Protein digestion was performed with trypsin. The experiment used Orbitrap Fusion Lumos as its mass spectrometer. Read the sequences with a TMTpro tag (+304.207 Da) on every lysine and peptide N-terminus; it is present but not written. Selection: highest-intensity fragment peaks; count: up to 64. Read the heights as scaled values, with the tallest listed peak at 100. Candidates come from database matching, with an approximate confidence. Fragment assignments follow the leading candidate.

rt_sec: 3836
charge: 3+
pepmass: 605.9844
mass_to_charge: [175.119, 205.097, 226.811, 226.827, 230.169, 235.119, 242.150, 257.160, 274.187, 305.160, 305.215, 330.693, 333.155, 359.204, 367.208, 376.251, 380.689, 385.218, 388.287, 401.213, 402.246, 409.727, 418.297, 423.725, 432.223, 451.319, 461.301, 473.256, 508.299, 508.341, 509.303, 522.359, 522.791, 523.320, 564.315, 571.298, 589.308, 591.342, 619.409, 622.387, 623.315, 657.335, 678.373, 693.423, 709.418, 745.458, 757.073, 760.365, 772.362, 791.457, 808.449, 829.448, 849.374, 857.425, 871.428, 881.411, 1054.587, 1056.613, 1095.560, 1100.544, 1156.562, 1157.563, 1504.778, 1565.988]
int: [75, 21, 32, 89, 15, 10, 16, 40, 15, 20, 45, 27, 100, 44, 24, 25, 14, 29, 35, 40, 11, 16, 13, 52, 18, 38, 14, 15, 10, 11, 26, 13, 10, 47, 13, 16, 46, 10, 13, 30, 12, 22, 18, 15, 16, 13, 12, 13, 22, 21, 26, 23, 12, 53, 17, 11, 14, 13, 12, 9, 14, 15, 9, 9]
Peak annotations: 175.119 [y1], 305.160 [y2-NH3], 305.215 [cleaved tag], 330.693 [b3 2+], 359.204 [b4 2+], 376.251 [b1], 423.725 [b5 2+], 473.256 [b6 2+], 522.791 [b7 2+], 523.320 [b2], 571.298 [b8-H2O 2+], 657.335 [y5], 772.362 [y6], 871.428 [y7], 1156.562 [y10], 1157.563 [y10 M+1]
Proposed peptide: AFHGEVVDYATFR, probability 0.99
Monoisotopic mass: 1814.9276 Da
Bond coverage: 9 of 12
Order not fixed by the main ion series: Y9-F12